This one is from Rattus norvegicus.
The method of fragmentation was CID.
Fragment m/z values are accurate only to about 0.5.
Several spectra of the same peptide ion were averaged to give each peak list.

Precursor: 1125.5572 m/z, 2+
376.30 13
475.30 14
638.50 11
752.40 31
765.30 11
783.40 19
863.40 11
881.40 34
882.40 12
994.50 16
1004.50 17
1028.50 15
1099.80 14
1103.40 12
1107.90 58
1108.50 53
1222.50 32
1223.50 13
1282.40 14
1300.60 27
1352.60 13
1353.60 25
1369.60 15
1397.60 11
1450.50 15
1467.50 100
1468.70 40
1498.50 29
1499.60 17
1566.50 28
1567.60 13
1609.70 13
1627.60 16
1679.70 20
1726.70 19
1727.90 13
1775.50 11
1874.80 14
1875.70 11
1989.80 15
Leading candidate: LESLQLVNMNNIENYVDNK
Estimated confidence: 99%
Other possibilities: n/a
Elemental formula: C96H156N26O34S | Order taken from the database: L1-E2, S3-Q5, N18-K19
Assignments:
376.30 13 y3
475.30 14 y4
638.50 11 y5
752.40 31 y6
765.30 11 b7-H2O
783.40 19 b7
863.40 11 y7-H2O
881.40 34 y7
882.40 12 y7 isotope
994.50 16 y8
1004.50 17 y17++
1028.50 15 b9
1099.80 14 unknown
1103.40 12 unknown
1107.90 58 unknown
1108.50 53 y9
1222.50 32 y10
1223.50 13 y10 isotope
1282.40 14 unknown
1300.60 27 unknown
1352.60 13 b12-NH3
1353.60 25 y11
1369.60 15 b12
1397.60 11 unknown
1450.50 15 y12-NH3
1467.50 100 y12
1468.70 40 y12 isotope
1498.50 29 b13
1499.60 17 b13 isotope
1566.50 28 y13
1567.60 13 y13 isotope
1609.70 13 unknown
1627.60 16 unknown
1679.70 20 y14
1726.70 19 unknown
1727.90 13 unknown
1775.50 11 unknown
1874.80 14 b16
1875.70 11 b16 isotope
1989.80 15 b17